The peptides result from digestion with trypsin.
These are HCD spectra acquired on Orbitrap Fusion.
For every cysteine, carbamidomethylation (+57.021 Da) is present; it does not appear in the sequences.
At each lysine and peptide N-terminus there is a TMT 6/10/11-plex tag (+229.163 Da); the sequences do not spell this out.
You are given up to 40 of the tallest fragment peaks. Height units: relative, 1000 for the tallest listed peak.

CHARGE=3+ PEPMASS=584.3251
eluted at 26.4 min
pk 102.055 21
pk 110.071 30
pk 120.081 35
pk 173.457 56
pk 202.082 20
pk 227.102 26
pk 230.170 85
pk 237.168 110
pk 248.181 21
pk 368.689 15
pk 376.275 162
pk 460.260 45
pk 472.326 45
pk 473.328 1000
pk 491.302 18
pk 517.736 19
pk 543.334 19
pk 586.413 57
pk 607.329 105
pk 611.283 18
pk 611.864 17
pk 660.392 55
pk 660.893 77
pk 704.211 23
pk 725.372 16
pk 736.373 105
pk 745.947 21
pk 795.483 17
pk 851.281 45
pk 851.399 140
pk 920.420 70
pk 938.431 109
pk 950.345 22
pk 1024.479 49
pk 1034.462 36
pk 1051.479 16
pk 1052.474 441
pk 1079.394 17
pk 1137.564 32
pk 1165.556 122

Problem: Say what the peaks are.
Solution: y1 = 376.275; y2 = 473.328; y2²⁺ = 237.168; y3 = 586.413; b2 = 460.260; b3 = 607.329; b4 = 736.373; b5 = 851.399; b6 = 938.431; b7 = 1052.474; b8 = 1165.556; b6-H2O = 920.420; b7-H2O = 1034.462; a7 = 1024.479; a8 = 1137.564; int. SN = 202.082; imm E = 102.055; imm F = 120.081; intact tag = 230.170

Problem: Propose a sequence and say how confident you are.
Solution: ETFEDSNLIPK
ID confidence: 99%

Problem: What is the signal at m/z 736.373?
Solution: m/z 736.373 is labelled b4, which refers to the first 4 residues (ETFE), charge 1+.

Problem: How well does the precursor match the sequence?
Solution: theoretical_mz=584.3258; error=-1.1 ppm.

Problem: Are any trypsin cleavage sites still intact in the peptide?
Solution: Count: 0.

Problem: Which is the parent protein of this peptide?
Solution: Asparagine synthetase [glutamine-hydrolyzing] (ASNS, P08243), residues 450 to 460.